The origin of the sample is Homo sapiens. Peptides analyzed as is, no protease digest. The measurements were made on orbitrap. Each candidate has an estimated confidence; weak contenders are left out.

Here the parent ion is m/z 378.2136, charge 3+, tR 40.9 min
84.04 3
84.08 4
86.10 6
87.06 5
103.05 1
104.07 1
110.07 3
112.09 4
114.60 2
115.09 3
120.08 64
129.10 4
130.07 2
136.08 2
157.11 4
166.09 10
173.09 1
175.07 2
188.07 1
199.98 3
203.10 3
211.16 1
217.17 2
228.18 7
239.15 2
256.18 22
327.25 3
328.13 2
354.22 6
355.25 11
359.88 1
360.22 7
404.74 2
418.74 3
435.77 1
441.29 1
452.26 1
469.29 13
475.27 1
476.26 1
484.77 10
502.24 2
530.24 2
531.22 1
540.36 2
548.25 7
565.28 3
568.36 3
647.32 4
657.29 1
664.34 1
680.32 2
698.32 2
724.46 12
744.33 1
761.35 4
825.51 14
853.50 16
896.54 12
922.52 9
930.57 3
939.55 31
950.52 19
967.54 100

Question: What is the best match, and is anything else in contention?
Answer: RVVNVRENF
Reliability: 0.99
Other candidates: none close

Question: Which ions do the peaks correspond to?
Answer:
immonium E-H2O	84.04
immonium N	87.06
immonium R-NH3	112.09
immonium F	120.08
y1	166.09
a2	228.18
b2-NH3	239.15
b2	256.18
a3	327.25
b6-NH3^2	354.22
b3	355.25
b7-NH3^2	418.74
a4	441.29
b4-NH3	452.26
b4	469.29
b8-H2O^2	475.27
a5	540.36
y4-NH3	548.25
y4	565.28
b5	568.36
y5-NH3	647.32
y5	664.34
b6	724.46
y6-NH3	761.35
a7	825.51
b7	853.50
a8	939.55
b8-NH3	950.52
b8	967.54

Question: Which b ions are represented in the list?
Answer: b2, b3, b4, b5, b6, b7 and b8.

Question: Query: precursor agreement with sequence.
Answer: Calculation gives m/z 378.2122, hence an error of +3.6 ppm.